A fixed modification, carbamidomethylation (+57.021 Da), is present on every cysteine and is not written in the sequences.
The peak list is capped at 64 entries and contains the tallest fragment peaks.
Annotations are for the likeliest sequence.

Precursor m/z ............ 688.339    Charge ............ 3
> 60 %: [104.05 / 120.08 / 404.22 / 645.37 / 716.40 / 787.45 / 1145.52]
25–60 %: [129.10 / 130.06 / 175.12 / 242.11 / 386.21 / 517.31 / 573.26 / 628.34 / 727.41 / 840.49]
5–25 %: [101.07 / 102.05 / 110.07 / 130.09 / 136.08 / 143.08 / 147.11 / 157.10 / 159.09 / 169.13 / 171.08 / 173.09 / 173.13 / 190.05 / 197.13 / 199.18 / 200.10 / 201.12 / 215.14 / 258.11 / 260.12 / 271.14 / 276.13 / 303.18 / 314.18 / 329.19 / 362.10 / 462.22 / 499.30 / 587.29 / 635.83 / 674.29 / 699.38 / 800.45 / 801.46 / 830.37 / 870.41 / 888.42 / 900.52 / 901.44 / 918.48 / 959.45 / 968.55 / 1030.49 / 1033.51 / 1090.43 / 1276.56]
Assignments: {"175.12": "y1 +R", "303.18": "y2 +Q", "404.22": "y3 +T", "517.31": "y4 +I", "645.37": "y5 +Q", "716.40": "y6 +A", "787.45": "y7 +A", "918.48": "y8 +M", "1033.51": "y9 +D", "888.42": "b7", "959.45": "b8 +A", "1030.49": "b9 +A", "1145.52": "b10 +D", "573.26": "b10 2+", "1276.56": "b11 +M", "386.21": "y3-H2O", "499.30": "y4-H2O", "628.34": "y5-NH3", "314.18": "y5-H2O 2+", "699.38": "y6-NH3", "870.41": "b7-H2O", "102.05": "a1", "143.08": "AA internal", "173.09": "TA internal", "197.13": "IT-H2O internal", "200.10": "AQ internal", "215.14": "IT internal", "258.11": "AAD internal", "271.14": "AAQ internal", "101.07": "immonium Q", "104.05": "immonium M", "159.09": "immonium W"}
Peptide call: EDLRSWTAADMAAQITQR [high]
Chemical formula: C86H139N27O30S
Theoretical neutral mass: 2061.9902 Da
Explained intensity: 62%

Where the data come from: The sample originates from Homo sapiens. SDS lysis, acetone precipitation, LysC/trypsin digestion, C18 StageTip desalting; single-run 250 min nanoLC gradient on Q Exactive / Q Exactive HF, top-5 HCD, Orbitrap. The sample: material: primary fallopian tube epithelial cells. The fragments were produced by HCD.